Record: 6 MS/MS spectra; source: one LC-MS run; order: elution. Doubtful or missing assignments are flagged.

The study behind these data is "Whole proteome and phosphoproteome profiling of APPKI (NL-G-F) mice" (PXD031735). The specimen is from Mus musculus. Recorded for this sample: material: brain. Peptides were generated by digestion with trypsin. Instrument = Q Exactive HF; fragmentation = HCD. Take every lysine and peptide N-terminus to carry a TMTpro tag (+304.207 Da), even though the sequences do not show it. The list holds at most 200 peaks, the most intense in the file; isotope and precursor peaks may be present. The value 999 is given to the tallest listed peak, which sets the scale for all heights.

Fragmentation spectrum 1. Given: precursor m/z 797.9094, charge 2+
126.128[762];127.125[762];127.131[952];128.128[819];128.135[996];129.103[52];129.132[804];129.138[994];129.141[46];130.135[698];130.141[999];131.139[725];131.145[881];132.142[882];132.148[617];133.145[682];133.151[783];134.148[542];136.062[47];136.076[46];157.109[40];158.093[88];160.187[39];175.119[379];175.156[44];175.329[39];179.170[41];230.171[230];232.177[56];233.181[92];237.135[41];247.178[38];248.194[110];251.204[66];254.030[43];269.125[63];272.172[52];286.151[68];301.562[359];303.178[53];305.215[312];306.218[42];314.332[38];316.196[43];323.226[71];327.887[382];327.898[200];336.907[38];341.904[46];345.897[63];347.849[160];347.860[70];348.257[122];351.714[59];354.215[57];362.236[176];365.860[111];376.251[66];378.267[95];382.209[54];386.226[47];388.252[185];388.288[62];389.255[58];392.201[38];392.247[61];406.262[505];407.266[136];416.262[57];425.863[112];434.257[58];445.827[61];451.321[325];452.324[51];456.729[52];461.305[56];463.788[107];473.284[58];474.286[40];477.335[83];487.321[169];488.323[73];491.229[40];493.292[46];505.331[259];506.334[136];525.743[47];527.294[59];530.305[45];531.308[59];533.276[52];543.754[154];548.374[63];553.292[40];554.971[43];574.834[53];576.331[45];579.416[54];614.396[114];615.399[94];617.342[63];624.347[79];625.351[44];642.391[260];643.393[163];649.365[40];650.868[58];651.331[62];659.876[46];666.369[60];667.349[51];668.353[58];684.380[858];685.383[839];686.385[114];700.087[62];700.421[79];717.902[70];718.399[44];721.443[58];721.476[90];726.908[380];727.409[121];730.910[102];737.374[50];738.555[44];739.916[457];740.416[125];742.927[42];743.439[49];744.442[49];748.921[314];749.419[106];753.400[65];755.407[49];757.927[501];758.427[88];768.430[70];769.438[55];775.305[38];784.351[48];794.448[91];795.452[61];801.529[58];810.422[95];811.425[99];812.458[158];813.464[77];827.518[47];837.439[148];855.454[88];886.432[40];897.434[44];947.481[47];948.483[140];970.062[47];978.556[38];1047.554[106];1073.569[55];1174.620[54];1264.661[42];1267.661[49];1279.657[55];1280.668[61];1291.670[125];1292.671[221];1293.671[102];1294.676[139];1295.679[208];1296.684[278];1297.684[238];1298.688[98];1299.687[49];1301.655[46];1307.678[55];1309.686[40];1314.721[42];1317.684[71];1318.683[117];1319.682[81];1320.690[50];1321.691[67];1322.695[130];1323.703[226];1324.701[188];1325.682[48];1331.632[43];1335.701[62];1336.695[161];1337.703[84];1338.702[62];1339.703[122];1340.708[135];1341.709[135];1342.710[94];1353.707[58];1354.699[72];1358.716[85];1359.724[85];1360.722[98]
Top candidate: TVHTS(+79.97)PGGGLGAR selected as M+1 (95%)
Modifications: phosphorylation on S5
Theoretical neutral mass: 1592.7997 Da
Bonds covered: 10 of 12
Protein: Phospholipid phosphatase-related protein type 4 (Plppr4, Q7TME0)
Species: Mus musculus
Matched peaks: 126.128 -> reporter ion, 127.125 -> reporter ion, 127.131 -> reporter ion, 128.128 -> reporter ion, 128.135 -> reporter ion, 129.132 -> reporter ion, 129.138 -> reporter ion, 129.141 -> reporter ion, 130.135 -> reporter ion, 130.141 -> reporter ion, 131.139 -> reporter ion, 131.145 -> reporter ion, 132.142 -> reporter ion, 132.148 -> reporter ion, 133.145 -> reporter ion, 133.151 -> reporter ion, 134.148 -> reporter ion, 157.109 -> y1-H2O, 158.093 -> y1-NH3, 175.119 -> y1, 269.125 -> int. PGGG, 286.151 -> y3-NH3, 303.178 -> y3, 305.215 -> tag ion, 306.218 -> tag ion isotope, 378.267 -> a1, 382.209 -> int. PGGGL, 406.262 -> b1, 407.266 -> b1 isotope, 416.262 -> y4, 473.284 -> y5, 477.335 -> a2, 487.321 -> b2-H2O, 488.323 -> b2-H2O isotope, 505.331 -> b2, 506.334 -> b2 isotope, 530.305 -> y6, 531.308 -> y6 isotope, 614.396 -> a3, 615.399 -> a3 isotope, 642.391 -> b3, 643.393 -> b3 isotope, 667.349 -> y8-NH3, 668.353 -> y8-NH3 isotope, 684.380 -> y8, 685.383 -> y8 isotope, 686.385 -> y8 2nd isotope, 743.439 -> b4, 744.442 -> b4 isotope, 753.400 -> y9-H3PO4, 812.458 -> b5-H3PO4, 813.464 -> b5-H3PO4 isotope

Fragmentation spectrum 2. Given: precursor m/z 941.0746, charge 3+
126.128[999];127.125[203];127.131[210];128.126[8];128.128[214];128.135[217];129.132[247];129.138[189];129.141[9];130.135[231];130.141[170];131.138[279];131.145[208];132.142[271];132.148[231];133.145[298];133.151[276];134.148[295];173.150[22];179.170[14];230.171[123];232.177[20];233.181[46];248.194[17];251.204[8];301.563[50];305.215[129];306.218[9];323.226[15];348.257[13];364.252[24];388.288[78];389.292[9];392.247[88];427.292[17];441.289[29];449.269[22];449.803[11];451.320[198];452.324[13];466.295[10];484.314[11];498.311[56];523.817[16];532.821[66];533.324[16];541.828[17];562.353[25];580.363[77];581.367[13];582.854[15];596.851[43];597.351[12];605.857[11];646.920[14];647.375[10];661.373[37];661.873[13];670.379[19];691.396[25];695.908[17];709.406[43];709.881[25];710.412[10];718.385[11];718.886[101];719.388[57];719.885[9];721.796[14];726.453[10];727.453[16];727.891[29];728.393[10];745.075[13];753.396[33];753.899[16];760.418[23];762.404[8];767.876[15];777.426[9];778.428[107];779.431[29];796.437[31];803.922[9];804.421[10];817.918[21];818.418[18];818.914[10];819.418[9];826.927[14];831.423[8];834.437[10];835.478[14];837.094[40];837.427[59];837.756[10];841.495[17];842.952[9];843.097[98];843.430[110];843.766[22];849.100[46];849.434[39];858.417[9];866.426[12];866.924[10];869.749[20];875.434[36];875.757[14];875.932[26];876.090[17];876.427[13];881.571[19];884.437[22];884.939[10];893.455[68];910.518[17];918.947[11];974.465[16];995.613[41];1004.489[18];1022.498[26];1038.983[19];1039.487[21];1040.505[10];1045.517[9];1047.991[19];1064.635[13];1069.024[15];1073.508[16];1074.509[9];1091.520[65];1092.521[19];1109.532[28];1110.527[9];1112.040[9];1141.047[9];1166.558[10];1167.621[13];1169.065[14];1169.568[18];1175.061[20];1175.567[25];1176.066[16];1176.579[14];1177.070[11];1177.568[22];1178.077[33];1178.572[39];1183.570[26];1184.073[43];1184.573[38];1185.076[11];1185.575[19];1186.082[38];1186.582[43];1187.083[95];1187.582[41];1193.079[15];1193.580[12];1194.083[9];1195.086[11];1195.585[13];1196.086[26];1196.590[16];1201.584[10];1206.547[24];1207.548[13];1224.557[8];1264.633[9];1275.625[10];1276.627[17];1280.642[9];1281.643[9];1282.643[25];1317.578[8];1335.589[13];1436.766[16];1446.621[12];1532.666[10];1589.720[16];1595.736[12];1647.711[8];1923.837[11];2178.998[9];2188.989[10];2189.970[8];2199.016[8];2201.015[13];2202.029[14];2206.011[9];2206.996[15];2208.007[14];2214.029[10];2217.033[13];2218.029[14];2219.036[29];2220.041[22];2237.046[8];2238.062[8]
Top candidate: SGKNS(+79.97)QEDS(+79.97)EDS(+79.97)EEK (95%)
Modifications: phosphorylation on S5, phosphorylation on S9 and phosphorylation on S12
Theoretical neutral mass: 2820.1963 Da
Bonds covered: 8 of 14
Protein: Nuclear ubiquitous casein and cyclin-dependent kinase substrate 1 (Nucks1, Q80XU3)
Species: Mus musculus
Matched peaks: 126.128 -> reporter ion, 127.125 -> reporter ion, 127.131 -> reporter ion, 128.126 -> reporter ion, 128.128 -> reporter ion, 128.135 -> reporter ion, 129.132 -> reporter ion, 129.138 -> reporter ion, 129.141 -> reporter ion, 130.135 -> reporter ion, 130.141 -> reporter ion, 131.138 -> reporter ion, 131.145 -> reporter ion, 132.142 -> reporter ion, 132.148 -> reporter ion, 133.145 -> reporter ion, 133.151 -> reporter ion, 134.148 -> reporter ion, 305.215 -> tag ion, 306.218 -> tag ion isotope, 364.252 -> a1, 392.247 -> b1, 441.289 -> b3^2+, 449.269 -> b2, 451.320 -> y1, 452.324 -> y1 isotope, 498.311 -> b4^2+, 532.821 -> b5-H3PO4^2+, 533.324 -> b5-H3PO4^2+ isotope, 562.353 -> y2-H2O, 580.363 -> y2, 581.367 -> y2 isotope, 596.851 -> b6-H3PO4^2+, 597.351 -> b6-H3PO4^2+ isotope, 661.373 -> b7-H3PO4^2+, 661.873 -> b7-H3PO4^2+ isotope, 691.396 -> y3-H2O, 709.406 -> y3, 710.412 -> y3 isotope, 718.886 -> b8-H3PO4^2+, 719.388 -> b8-H3PO4^2+ isotope, 719.885 -> b8-H3PO4^2+ 2nd isotope, 767.876 -> b8^2+, 778.428 -> y4-H3PO4, 779.431 -> y4-H3PO4 isotope, 881.571 -> b3, 893.455 -> y5-H3PO4, 995.613 -> b4, 1022.498 -> y6-H3PO4, 1064.635 -> b5-H3PO4, 1436.766 -> b8-H3PO4

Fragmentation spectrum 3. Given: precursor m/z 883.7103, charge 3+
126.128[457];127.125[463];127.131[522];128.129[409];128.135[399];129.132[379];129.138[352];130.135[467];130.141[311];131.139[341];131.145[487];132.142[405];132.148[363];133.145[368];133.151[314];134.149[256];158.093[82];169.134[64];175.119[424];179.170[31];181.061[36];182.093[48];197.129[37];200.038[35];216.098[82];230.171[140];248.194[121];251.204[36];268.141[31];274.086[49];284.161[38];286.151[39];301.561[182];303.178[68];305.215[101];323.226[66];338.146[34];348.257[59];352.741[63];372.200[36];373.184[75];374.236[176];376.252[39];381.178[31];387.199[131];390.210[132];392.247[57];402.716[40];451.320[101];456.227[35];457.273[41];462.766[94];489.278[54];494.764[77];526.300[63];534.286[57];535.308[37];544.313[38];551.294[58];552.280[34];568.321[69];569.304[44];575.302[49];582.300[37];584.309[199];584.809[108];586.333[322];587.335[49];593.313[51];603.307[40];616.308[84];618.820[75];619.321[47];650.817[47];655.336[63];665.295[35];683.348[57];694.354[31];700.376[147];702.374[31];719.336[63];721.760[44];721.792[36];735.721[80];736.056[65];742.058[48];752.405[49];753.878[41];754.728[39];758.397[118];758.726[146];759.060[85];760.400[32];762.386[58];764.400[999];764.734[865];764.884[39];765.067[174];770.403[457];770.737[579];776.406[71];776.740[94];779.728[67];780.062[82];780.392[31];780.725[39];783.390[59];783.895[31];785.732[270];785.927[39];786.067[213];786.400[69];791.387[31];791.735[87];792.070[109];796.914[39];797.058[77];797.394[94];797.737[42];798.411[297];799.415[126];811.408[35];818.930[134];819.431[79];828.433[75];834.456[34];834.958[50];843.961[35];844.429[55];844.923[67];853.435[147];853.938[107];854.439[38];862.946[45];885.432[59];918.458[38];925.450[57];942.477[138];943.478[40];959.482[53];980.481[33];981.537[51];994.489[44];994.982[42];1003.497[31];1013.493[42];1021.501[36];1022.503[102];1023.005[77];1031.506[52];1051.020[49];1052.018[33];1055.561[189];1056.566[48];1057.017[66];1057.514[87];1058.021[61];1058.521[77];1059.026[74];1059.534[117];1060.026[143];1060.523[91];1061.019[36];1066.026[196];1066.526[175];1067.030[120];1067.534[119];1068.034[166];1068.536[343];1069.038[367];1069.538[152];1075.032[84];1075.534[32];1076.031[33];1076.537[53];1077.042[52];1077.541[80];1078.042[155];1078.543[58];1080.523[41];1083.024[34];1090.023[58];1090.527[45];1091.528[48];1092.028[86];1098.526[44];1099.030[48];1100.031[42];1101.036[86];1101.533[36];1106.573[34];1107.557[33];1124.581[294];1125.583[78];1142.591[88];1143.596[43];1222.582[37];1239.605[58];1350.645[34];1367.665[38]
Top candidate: S(+79.97)M(+15.99)ES(+79.97)LRQDS(+79.97)LNQNPVSQR (90%)
Modifications: phosphorylation on S1, oxidation on M2, phosphorylation on S4 and phosphorylation on S9
Theoretical neutral mass: 2648.1029 Da
Bonds covered: 9 of 17
Protein: Glutamate receptor ionotropic, NMDA 2A (Grin2a, P35436)
Species: Mus musculus
Matched peaks: 126.128 -> reporter ion, 127.125 -> reporter ion, 127.131 -> reporter ion, 128.129 -> reporter ion, 128.135 -> reporter ion, 129.132 -> reporter ion, 129.138 -> reporter ion, 130.135 -> reporter ion, 130.141 -> reporter ion, 131.139 -> reporter ion, 131.145 -> reporter ion, 132.142 -> reporter ion, 132.148 -> reporter ion, 133.145 -> reporter ion, 133.151 -> reporter ion, 134.149 -> reporter ion, 158.093 -> y1-NH3, 175.119 -> y1, 284.161 -> int. PVS, 286.151 -> y2-NH3, 303.178 -> y2, 305.215 -> tag ion, 372.200 -> y3-H2O, 373.184 -> y3-NH3, 390.210 -> y3, 489.278 -> y4, 568.321 -> y5-H2O, 569.304 -> y5-NH3, 586.333 -> y5, 587.335 -> y5 isotope, 665.295 -> b8-H3PO4^2+, 683.348 -> y6-NH3, 700.376 -> y6, 762.386 -> y13-H3PO4^2+, 811.408 -> y7-NH3, 818.930 -> y14-H3PO4^2+, 819.431 -> y14-H3PO4^2+ isotope, 828.433 -> y7, 925.450 -> y8-NH3, 942.477 -> y8, 943.478 -> y8 isotope, 1055.561 -> y9, 1056.566 -> y9 isotope, 1124.581 -> y10-H3PO4, 1125.583 -> y10-H3PO4 isotope, 1239.605 -> y11-H3PO4, 1367.665 -> y12-H3PO4

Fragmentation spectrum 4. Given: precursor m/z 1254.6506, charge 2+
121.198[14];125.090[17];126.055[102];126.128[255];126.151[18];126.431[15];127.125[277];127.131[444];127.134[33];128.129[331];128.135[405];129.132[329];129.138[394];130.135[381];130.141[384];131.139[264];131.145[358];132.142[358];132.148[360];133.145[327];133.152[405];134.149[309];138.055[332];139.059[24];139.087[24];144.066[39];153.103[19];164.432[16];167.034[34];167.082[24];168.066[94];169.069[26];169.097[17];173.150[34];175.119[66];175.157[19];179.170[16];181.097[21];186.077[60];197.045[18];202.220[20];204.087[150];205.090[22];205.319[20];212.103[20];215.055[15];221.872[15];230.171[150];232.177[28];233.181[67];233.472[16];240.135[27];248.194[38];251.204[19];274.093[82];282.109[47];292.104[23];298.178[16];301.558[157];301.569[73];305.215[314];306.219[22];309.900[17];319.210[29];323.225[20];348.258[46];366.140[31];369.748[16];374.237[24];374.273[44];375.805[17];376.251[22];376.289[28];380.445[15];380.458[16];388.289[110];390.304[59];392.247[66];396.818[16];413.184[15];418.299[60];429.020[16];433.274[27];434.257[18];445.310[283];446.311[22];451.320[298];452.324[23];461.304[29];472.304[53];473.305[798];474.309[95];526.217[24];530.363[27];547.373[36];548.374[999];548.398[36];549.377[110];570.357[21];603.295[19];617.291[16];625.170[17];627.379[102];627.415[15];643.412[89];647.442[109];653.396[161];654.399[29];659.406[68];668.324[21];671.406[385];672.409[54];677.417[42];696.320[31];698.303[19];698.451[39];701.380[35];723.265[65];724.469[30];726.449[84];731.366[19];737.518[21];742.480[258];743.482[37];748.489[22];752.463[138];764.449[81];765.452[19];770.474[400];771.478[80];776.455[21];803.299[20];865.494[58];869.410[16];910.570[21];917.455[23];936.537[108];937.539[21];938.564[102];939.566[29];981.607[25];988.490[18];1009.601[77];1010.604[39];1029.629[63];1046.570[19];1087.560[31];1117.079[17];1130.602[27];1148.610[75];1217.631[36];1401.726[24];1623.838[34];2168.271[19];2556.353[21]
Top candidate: PAPTVPAAPSS(+79.97)PDATSEPK (85%); PAPTVPAAPS(+79.97)SPDATSEPK (15%)
Modifications: phosphorylation on S11
Theoretical neutral mass: 2507.2806 Da
Bonds covered: 13 of 18
Protein: Cell cycle exit and neuronal differentiation protein 1 (Cend1, Q9JKC6)
Species: Mus musculus
Matched peaks under the best match: 126.128 -> reporter ion, 127.125 -> reporter ion, 127.131 -> reporter ion, 127.134 -> reporter ion, 128.129 -> reporter ion, 128.135 -> reporter ion, 129.132 -> reporter ion, 129.138 -> reporter ion, 130.135 -> reporter ion, 130.141 -> reporter ion, 131.139 -> reporter ion, 131.145 -> reporter ion, 132.142 -> reporter ion, 132.148 -> reporter ion, 133.145 -> reporter ion, 133.152 -> reporter ion, 134.149 -> reporter ion, 169.097 -> int. AP, 240.135 -> int. PAA, 298.178 -> int. PTV, 305.215 -> tag ion, 306.219 -> tag ion isotope, 374.273 -> a1, 445.310 -> a2, 446.311 -> a2 isotope, 451.320 -> y1, 452.324 -> y1 isotope, 473.305 -> b2, 474.309 -> b2 isotope, 530.363 -> y2-H2O, 548.374 -> y2, 549.377 -> y2 isotope, 570.357 -> b3, 643.412 -> a4, 653.396 -> b4-H2O, 654.399 -> b4-H2O isotope, 659.406 -> y3-H2O, 671.406 -> b4, 672.409 -> b4 isotope, 677.417 -> y3, 742.480 -> a5, 743.482 -> a5 isotope, 752.463 -> b5-H2O, 764.449 -> y4, 765.452 -> y4 isotope, 770.474 -> b5, 771.478 -> b5 isotope, 865.494 -> y5, 910.570 -> a7, 936.537 -> y6, 937.539 -> y6 isotope, 938.564 -> b7, 939.566 -> b7 isotope, 981.607 -> a8, 1009.601 -> b8, 1010.604 -> b8 isotope, 1130.602 -> y8-H2O, 1148.610 -> y8, 1217.631 -> y9-H3PO4, 1401.726 -> y11-H3PO4

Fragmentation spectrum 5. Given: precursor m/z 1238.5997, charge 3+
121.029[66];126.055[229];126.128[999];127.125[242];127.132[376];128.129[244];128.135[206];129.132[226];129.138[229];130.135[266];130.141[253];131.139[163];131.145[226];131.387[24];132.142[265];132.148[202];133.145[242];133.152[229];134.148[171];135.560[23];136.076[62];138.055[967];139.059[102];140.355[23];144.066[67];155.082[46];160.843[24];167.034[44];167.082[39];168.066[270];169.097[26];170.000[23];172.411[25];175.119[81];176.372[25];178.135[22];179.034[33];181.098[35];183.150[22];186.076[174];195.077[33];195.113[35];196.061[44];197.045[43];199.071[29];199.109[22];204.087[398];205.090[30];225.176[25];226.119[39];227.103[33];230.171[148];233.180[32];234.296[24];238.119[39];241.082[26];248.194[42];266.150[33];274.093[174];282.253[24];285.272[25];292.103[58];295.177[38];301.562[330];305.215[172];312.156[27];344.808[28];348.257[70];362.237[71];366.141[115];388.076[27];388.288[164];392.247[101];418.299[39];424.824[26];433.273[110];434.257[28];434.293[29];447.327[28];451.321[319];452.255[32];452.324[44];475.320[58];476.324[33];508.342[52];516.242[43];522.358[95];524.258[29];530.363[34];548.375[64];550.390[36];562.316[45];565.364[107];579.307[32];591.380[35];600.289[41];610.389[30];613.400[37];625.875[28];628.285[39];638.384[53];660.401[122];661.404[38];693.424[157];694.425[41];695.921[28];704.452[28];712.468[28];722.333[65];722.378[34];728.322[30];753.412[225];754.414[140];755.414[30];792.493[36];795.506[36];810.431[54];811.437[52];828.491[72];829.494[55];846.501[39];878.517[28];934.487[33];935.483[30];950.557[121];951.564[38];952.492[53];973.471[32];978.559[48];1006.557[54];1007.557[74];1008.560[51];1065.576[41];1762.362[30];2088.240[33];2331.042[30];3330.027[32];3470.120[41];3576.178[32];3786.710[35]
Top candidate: STSVSGEIYTLEHNDGSQSDT(+79.97)AVGTVGAGGK selected as M+1 (25%); STSVSGEIYTLEHNDGSQS(+79.97)DTAVGTVGAGGK selected as M+1 (20%); STSVSGEIYTLEHNDGS(+79.97)QSDTAVGTVGAGGK selected as M+1 (15%); STSVSGEIY(+79.97)TLEHNDGSQSDTAVGTVGAGGK selected as M+1 (10%)
Matched peaks under the best match: 126.128 -> reporter ion, 127.125 -> reporter ion, 127.132 -> reporter ion, 128.129 -> reporter ion, 128.135 -> reporter ion, 129.132 -> reporter ion, 129.138 -> reporter ion, 130.135 -> reporter ion, 130.141 -> reporter ion, 131.139 -> reporter ion, 131.145 -> reporter ion, 132.142 -> reporter ion, 132.148 -> reporter ion, 133.145 -> reporter ion, 133.152 -> reporter ion, 134.148 -> reporter ion, 136.076 -> immonium Y, 305.215 -> tag ion, 392.247 -> b1, 434.293 -> y1-NH3, 451.321 -> y1, 452.324 -> y1 isotope, 508.342 -> y2, 562.316 -> b3-H2O, 565.364 -> y3, 693.424 -> y5, 694.425 -> y5 isotope, 792.493 -> y6, 934.487 -> b7-H2O, 935.483 -> b7-H2O isotope, 950.557 -> y8, 951.564 -> y8 isotope, 952.492 -> b7, 1065.576 -> b8

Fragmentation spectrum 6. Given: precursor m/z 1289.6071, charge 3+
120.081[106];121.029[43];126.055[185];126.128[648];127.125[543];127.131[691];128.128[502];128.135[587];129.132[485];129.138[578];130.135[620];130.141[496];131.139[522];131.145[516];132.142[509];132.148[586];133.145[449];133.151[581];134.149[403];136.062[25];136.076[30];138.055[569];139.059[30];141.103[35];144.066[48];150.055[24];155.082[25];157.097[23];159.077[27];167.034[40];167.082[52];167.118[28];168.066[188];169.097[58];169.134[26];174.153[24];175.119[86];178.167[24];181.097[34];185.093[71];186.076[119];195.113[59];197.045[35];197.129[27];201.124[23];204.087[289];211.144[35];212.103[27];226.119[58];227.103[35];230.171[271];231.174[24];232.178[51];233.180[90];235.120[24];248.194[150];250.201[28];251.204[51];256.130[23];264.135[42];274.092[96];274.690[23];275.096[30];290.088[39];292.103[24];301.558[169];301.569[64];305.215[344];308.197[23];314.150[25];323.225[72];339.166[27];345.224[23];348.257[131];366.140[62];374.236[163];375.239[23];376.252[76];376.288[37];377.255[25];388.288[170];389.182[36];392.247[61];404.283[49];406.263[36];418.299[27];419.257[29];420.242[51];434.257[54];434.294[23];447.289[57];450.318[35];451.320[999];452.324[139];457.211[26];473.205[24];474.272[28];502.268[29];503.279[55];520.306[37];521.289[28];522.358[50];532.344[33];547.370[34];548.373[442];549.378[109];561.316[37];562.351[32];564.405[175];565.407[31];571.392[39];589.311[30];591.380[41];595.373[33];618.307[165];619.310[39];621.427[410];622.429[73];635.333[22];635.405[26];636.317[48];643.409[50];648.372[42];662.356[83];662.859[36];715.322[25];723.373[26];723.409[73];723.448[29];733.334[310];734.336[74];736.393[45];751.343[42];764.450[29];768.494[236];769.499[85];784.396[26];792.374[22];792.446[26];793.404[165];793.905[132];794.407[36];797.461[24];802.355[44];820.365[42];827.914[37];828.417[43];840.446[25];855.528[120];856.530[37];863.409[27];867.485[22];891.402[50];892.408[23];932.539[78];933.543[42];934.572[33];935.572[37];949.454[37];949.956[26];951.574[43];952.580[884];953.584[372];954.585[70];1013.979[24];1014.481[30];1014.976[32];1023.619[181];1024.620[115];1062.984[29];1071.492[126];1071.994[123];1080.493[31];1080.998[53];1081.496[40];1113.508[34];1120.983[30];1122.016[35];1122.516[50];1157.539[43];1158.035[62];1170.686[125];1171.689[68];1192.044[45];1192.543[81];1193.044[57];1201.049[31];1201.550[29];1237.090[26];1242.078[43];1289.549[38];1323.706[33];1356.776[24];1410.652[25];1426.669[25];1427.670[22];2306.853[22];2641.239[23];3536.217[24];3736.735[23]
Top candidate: SEDDS(+79.97)AKFDSNEEDTAS(+79.97)VFAPSFGLK selected as M+1 (45%); SEDDS(+79.97)AKFDSNEEDT(+79.97)ASVFAPSFGLK selected as M+1 (25%); SEDDS(+79.97)AKFDS(+79.97)NEEDTASVFAPSFGLK selected as M+1 (15%); S(+79.97)EDDSAKFDSNEEDTAS(+79.97)VFAPSFGLK selected as M+1 (5%)
Protein: DNA topoisomerase 2-beta (Top2b, Q64511)
Species: Mus musculus
Matched peaks under the best match: 120.081 -> immonium F, 126.128 -> reporter ion, 127.125 -> reporter ion, 127.131 -> reporter ion, 128.128 -> reporter ion, 128.135 -> reporter ion, 129.132 -> reporter ion, 129.138 -> reporter ion, 130.135 -> reporter ion, 130.141 -> reporter ion, 131.139 -> reporter ion, 131.145 -> reporter ion, 132.142 -> reporter ion, 132.148 -> reporter ion, 133.145 -> reporter ion, 133.151 -> reporter ion, 134.149 -> reporter ion, 141.103 -> int. AP-CO, 157.097 -> int. PS-CO, 167.082 -> int. PS-H2O, 169.097 -> int. AP, 185.093 -> int. PS, 256.130 -> int. APS, 305.215 -> tag ion, 389.182 -> int. PSFG, 392.247 -> b1, 419.257 -> y5-H2O^2+, 434.294 -> y1-NH3, 451.320 -> y1, 452.324 -> y1 isotope, 502.268 -> int. PSFGL, 503.279 -> b2-H2O, 521.289 -> b2, 564.405 -> y2, 565.407 -> y2 isotope, 618.307 -> b3-H2O, 619.310 -> b3-H2O isotope, 621.427 -> y3, 622.429 -> y3 isotope, 636.317 -> b3, 662.356 -> b7-H3PO4^2+, 662.859 -> b7-H3PO4^2+ isotope, 733.334 -> b4-H2O, 734.336 -> b4-H2O isotope, 751.343 -> b4, 768.494 -> y4, 769.499 -> y4 isotope, 793.404 -> b9-H3PO4^2+, 793.905 -> b9-H3PO4^2+ isotope, 794.407 -> b9-H3PO4^2+ 2nd isotope, 820.365 -> b5-H3PO4, 855.528 -> y5, 856.530 -> y5 isotope, 891.402 -> b6-H3PO4, 892.408 -> b6-H3PO4 isotope, 934.572 -> y6-H2O, 935.572 -> y6-H2O isotope, 952.580 -> y6, 953.584 -> y6 isotope, 954.585 -> y6 2nd isotope, 1023.619 -> y7, 1024.620 -> y7 isotope, 1080.493 -> b14-H3PO4^2+, 1080.998 -> b14-H3PO4^2+ isotope, 1081.496 -> b14-H3PO4^2+ 2nd isotope, 1120.983 -> b14-NH3^2+, 1170.686 -> y8, 1171.689 -> y8 isotope, 1323.706 -> b7-H3PO4